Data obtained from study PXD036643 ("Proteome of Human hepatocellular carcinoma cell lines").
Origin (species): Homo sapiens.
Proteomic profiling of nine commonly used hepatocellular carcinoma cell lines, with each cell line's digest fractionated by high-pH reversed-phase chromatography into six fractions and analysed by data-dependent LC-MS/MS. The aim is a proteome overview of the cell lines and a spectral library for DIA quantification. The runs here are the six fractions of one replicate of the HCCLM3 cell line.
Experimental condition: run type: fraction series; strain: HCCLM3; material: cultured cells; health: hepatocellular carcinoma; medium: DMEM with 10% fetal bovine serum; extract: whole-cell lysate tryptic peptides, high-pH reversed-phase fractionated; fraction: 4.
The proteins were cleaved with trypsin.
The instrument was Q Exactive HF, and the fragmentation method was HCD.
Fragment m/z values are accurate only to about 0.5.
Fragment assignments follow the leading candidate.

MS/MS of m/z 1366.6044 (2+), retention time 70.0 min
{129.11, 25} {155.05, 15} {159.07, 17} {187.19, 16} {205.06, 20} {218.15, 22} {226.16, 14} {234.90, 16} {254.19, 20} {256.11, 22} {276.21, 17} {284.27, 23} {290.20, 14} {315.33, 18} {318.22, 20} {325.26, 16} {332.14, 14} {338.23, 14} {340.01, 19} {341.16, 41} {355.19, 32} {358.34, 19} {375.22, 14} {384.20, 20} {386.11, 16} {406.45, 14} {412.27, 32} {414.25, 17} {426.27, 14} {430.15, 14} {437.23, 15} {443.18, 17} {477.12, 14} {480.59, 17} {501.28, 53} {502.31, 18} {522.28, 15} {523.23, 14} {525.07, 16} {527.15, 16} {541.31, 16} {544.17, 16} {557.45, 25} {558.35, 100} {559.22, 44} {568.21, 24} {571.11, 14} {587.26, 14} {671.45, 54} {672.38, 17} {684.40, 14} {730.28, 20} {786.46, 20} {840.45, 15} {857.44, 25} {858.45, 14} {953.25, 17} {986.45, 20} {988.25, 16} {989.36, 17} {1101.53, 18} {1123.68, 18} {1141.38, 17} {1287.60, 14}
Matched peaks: 218.15 = y2 +AK | 501.28 = y4 +PW | 558.35 = y5 +G | 671.45 = y6 +I | 786.46 = y7 +D | 857.44 = y8 +A | 986.45 = y9 +E | 1101.53 = y10 +D | 1287.60 = y11 +W | 205.06 = b2 +M(+15.99)G | 318.22 = b3 +I | 375.22 = b4 +G | 129.11 = y1-H2O | 541.31 = y5-NH3 | 840.45 = y8-NH3 | 290.20 = a3 | 159.07 = imm(W) | 502.31 = y4+i | 559.22 = y5+i | 672.38 = y6+i
Sequences that fit:
#1 M(+15.99)GIGLGSENAAGPC(+57.02)NWDEADIGPWAK	0.99
PTMs: oxidation on M1 and carbamidomethylation on C14
Elemental formula: C117H174N32O40S2
Precursor error: -2.3 ppm
Explained intensity: 41%
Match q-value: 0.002
Protein: Melanoma-associated antigen D2 (MAGED2, Q9UNF1)
Protein positions: 503-528
Measured neutral mass: 2731.194 Da
Residues whose order the peaks leave open: M1-G2, L5-N15, P23-W24, A25-K26